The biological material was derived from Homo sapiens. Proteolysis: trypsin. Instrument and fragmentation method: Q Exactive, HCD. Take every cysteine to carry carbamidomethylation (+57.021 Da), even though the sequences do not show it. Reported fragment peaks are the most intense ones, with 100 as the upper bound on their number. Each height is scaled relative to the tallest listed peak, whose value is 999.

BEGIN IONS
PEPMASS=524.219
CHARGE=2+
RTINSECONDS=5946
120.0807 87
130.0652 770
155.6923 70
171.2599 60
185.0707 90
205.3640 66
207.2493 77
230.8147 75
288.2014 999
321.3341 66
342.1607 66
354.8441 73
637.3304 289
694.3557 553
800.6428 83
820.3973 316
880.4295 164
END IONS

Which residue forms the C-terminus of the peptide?
R, arginine.

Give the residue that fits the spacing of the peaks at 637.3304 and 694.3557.
The distance between the peaks is 57.0253, which fits the residue mass of glycine (G), 57.0215.

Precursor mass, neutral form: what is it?
That works out to 1046.423 Da: (m/z − 1.00728) × 2.

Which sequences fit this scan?
S[+79.9663]WGSFDLR, 99%

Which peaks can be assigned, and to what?
288.2014 y2; 637.3304 y5; 694.3557 y6; 880.4295 y7; 120.0807 immonium F

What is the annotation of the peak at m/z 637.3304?
The ion y5 accounts for m/z 637.3304: the last 5 residues (SFDLR), charge 1+.

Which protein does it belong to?
FMR1-interacting protein NUFIP2 (NUFIP2, Q7Z417), residues 652 to 659.